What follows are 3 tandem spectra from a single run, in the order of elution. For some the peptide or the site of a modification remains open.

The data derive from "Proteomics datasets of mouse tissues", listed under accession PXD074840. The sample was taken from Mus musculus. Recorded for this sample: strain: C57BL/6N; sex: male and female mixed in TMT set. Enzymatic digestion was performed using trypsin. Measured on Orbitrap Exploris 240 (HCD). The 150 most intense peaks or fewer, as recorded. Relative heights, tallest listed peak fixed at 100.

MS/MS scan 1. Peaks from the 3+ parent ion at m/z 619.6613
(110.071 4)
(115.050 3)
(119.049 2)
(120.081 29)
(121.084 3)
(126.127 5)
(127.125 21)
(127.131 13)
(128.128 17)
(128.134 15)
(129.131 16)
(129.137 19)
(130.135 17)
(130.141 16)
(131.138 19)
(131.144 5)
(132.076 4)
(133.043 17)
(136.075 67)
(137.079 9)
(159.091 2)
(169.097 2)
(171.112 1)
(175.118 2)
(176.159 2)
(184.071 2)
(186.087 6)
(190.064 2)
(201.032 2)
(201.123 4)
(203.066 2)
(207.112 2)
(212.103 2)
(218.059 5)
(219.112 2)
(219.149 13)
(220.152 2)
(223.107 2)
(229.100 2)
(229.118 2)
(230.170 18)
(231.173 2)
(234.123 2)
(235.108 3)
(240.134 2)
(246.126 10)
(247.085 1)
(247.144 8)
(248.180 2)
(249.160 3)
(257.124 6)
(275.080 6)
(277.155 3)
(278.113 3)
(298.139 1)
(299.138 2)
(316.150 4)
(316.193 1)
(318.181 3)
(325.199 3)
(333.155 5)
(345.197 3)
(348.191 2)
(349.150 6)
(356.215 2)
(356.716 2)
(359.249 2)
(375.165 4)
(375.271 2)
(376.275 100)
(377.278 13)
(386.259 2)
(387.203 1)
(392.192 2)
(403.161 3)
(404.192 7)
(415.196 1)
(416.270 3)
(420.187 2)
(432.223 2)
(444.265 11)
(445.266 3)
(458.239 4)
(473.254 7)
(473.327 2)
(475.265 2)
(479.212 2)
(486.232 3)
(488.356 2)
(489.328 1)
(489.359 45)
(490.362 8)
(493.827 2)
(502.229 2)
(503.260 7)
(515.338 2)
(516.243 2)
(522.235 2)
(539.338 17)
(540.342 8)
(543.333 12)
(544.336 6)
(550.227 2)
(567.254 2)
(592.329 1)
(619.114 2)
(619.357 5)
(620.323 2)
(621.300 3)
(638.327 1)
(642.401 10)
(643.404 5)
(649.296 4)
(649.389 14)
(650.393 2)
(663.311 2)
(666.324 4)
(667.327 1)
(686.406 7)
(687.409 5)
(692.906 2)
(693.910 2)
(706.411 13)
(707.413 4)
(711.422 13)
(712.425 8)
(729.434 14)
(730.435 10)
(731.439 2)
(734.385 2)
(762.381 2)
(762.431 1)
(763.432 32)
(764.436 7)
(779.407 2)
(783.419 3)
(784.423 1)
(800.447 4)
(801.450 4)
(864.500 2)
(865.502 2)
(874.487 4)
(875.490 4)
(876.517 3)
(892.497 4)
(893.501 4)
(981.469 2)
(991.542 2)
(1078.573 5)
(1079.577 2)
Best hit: VFANAYLSDLGGC[Carbamidomethyl]IK[TMT6plex] (confidence 99%)
Modifications: carbamidomethylation on C13 and a TMT 6/10/11-plex tag on K15
Molecular formula: C81[13C]4H134N19[15N]O24S
Bonds covered: 13 of 14
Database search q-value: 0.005
Protein match: Aldehyde dehydrogenase 1A1 (Aldh1a1, P24549)
Protein's organism: Mus musculus
Labelled peaks: 376.275 y1 | 136.075 imm Y | 489.359 y2 | 763.432 y5 | 120.081 imm F | 127.125 reporter ion | 131.138 reporter ion | 129.137 reporter ion | 230.170 intact tag | 128.128 reporter ion | 130.135 reporter ion | 133.043 imm C(cam) | 129.131 reporter ion | 130.141 reporter ion | 128.134 reporter ion | 649.389 y3 | 127.131 reporter ion | 377.278 y1 13C | 219.149 a2 | 706.411 y4 | 137.079 imm Y 13C | 247.144 b2 | 490.362 y2 13C | 503.260 b5 | 764.436 y5 13C | 404.192 internal FANA | 186.087 internal AN | 275.080 internal GGC[Carbamidomethyl] | 257.124 internal ANA | 349.150 internal NAY | 131.144 reporter ion | 333.155 internal FAN | 218.059 internal GC[Carbamidomethyl] | 126.127 reporter ion | 1078.573 y8 | 666.324 b6 | 201.123 internal LS | 707.413 y4 13C | 649.296 b6-NH3 | 316.150 internal LSD | 318.181 b3 | 115.050 internal GG | 876.517 y6 | 249.160 internal YL-CO | 345.197 y4-NH3^2+ | 325.199 y3^2+ | 486.232 b5-NH3 | 235.108 internal AY | 277.155 internal YL | 121.084 imm F 13C | 203.066 internal SD | 650.393 y3 13C | 190.064 internal GC[Carbamidomethyl]-CO | 231.173 intact tag 13C | 359.249 y1-NH3 | 479.212 internal YLSD | 219.112 internal FA | 1079.577 y8 13C | 432.223 b4 | 981.469 b9 | 779.407 b7 | 348.191 internal AYL | 229.118 internal DL | 991.542 y7 | 475.265 a5 | 762.381 b7-NH3 | 207.112 internal AY-CO | 420.187 internal ANAY | 220.152 a2 13C | 171.112 internal LG | 638.327 a6 | 298.139 internal LSD-H2O | 415.196 b4-NH3 | 667.327 b6 13C

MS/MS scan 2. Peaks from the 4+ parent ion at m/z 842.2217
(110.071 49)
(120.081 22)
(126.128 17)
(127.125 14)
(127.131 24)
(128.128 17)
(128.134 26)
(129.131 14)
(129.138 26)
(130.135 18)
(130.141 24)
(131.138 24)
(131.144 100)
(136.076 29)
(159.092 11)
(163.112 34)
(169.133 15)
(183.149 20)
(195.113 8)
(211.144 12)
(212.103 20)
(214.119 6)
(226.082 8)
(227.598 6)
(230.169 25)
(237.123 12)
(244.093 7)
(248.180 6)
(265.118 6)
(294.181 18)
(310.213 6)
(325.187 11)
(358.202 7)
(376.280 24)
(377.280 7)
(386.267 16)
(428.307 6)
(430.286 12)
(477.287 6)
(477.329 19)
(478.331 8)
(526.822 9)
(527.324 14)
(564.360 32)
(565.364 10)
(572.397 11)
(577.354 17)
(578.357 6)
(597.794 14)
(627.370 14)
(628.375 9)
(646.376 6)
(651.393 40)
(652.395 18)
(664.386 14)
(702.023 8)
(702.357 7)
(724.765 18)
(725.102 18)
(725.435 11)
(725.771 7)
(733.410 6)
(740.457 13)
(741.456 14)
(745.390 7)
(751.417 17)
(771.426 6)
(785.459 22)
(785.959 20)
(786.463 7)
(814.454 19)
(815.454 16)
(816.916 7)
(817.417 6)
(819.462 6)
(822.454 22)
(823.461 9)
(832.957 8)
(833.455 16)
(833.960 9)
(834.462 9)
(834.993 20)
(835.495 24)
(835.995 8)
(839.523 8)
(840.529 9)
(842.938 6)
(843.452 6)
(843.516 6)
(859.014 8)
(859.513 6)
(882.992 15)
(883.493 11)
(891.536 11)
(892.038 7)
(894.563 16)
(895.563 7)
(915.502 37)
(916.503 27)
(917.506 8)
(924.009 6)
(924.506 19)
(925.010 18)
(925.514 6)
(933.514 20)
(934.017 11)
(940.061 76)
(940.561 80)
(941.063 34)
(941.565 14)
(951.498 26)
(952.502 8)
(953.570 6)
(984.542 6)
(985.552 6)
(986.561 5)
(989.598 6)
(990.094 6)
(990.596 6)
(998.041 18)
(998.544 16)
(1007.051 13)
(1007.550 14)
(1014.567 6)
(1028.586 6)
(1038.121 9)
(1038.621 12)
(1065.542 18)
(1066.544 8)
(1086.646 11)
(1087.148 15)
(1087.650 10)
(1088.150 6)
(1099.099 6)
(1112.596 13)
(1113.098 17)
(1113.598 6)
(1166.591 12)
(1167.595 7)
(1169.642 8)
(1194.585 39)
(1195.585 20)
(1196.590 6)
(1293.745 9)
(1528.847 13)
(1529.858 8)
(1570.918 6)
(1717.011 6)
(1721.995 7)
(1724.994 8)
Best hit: [TMT6plex]-GVPGSIVNVSSMVAHVTFPNLITYSSTK[TMT6plex] selected as M+2 (confidence 65%) / [TMT6plex]-GVPGSIVNVSSMVAHVTFPN[Deamidated]LITYSSTK[TMT6plex] selected as M+1 (confidence 20%)
A deamidated peptide is hard to tell from a heavier isotope of the unmodified one.
Protein match: Carbonyl reductase [NADPH] 2 (Cbr2, P08074)
Protein's organism: Mus musculus
Labelled peaks, assuming the first: 131.144 reporter ion | 110.071 imm H | 651.393 y4 | 915.502 y6 | 564.360 y3 | 136.076 imm Y | 916.503 y6 13C | 128.134 reporter ion | 129.138 reporter ion | 130.141 reporter ion | 127.131 reporter ion | 131.138 reporter ion | 376.280 y1 | 120.081 imm F | 477.329 y2 | 924.506 b17-NH3^2+ | 814.454 y5 | 652.395 y4 13C | 998.041 b18-NH3^2+ | 925.010 b17-NH3^2+ 13C | 130.135 reporter ion | 126.128 reporter ion | 128.128 reporter ion | 815.454 y5 13C | 386.267 b2 | 833.455 b15^2+ 13C | 998.544 b18-NH3^2+ 13C | 127.125 reporter ion | 741.456 b6 13C | 627.370 b5 | 129.131 reporter ion | 740.457 b6 | 325.187 internal PNL | 565.364 y3 13C | 840.529 b7 13C | 834.462 b15^2+ 13C3 | 833.960 b15^2+ 13C2 | 628.375 b5 13C | 917.506 y6 13C2 | 832.957 b15^2+ | 478.331 y2 13C | 839.523 b7 | 377.280 y1 13C | 925.514 b17-NH3^2+ 13C2 | 953.570 b8 | 771.426 y19^3+ | 1028.586 y7

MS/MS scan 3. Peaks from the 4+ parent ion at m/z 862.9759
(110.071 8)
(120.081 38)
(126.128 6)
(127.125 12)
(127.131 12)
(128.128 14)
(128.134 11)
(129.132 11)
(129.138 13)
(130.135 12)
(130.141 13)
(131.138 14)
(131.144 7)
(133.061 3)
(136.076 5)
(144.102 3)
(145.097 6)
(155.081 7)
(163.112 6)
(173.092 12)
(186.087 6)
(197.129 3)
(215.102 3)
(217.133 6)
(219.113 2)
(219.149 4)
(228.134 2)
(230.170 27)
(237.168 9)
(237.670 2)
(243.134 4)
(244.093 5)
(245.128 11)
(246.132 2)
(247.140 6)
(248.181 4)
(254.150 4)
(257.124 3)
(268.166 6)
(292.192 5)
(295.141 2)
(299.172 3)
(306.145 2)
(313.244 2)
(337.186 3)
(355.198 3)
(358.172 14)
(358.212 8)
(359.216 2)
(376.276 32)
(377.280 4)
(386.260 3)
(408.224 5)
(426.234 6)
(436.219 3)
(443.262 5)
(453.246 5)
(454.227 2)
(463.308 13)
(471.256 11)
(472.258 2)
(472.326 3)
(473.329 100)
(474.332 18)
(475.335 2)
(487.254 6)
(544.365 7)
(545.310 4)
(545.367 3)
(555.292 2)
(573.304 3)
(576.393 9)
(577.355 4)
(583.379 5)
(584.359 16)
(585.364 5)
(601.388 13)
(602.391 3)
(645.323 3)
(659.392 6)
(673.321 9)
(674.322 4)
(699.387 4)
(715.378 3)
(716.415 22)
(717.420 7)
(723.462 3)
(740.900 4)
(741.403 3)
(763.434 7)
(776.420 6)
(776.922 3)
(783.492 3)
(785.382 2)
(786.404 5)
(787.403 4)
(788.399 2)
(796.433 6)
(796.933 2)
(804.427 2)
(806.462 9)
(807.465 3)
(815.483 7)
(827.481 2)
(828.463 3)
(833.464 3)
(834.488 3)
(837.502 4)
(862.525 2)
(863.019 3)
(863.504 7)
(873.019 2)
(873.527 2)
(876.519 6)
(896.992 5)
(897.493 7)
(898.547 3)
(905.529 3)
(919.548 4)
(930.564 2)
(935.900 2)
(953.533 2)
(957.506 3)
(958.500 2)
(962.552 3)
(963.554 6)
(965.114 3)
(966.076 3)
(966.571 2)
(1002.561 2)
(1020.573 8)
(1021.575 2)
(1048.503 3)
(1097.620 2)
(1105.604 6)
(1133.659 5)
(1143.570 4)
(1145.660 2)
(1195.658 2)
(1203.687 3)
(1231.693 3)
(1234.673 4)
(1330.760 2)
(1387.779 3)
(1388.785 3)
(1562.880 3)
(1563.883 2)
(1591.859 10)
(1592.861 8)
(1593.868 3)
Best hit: TAGQLPFLEGEIFDSVK[TMT6plex]PGLSAFVDQPK[TMT6plex] (confidence 99%)
Modifications: a TMT 6/10/11-plex tag on K17 and a TMT 6/10/11-plex tag on K28
Molecular formula: C154[13C]8H252N34[15N]2O46
Bonds covered: 16 of 27
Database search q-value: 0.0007
Protein match: Ectonucleoside triphosphate diphosphohydrolase 5 (Entpd5, Q9WUZ9)
Protein's organism: Mus musculus
Labelled peaks: 473.329 y2 | 120.081 imm F | 376.276 y1 | 230.170 intact tag | 716.415 y4 | 474.332 y2 13C | 584.359 y3-NH3 | 128.128 reporter ion | 358.172 b4 | 131.138 reporter ion | 129.138 reporter ion | 601.388 y3 | 130.141 reporter ion | 127.131 reporter ion | 130.135 reporter ion | 127.125 reporter ion | 173.092 b2 | 129.132 reporter ion | 245.128 internal PF | 128.134 reporter ion | 471.256 b5 | 237.168 y2^2+ | 673.321 internal PFLEGE | 358.212 internal LPF | 544.365 internal SVK[TMT6plex] | 155.081 b2-H2O | 815.483 y5 | 131.144 reporter ion | 717.420 y4 13C | 426.234 internal PGLSA | 145.097 a2 | 268.166 internal PGL | 126.128 reporter ion | 659.392 internal DSVK[TMT6plex] | 487.254 internal PFLE | 186.087 internal GQ | 217.133 internal PF-CO | 453.246 b5-H2O | 443.262 a5 | 585.364 y3-NH3 13C | 583.379 y3-H2O | 244.093 internal DQ | 243.134 internal LE | 699.387 y4-NH3 | 674.322 internal PFLEGE 13C | 377.280 y1 13C | 1143.570 b11 | 257.124 internal AGQ | 715.378 b7 | 1388.785 y11 13C | 355.198 internal PGLS | 957.506 b9 | 962.552 y6 | 602.391 y3 13C | 828.463 b8 | 299.172 internal GQL | 215.102 internal VD | 1387.779 y11 | 573.304 internal PGLSAF | 966.076 y14^2+ | 545.367 internal SVK[TMT6plex] 13C | 237.670 y2^2+ 13C | 472.258 b5 13C | 873.019 y12^2+ | 219.113 internal AF | 359.216 internal LPF 13C | 873.527 y12^2+ 13C | 454.227 b5-NH3 | 246.132 internal PF 13C | 475.335 y2 13C2 | 306.145 internal SAF | 966.571 y14^2+ 13C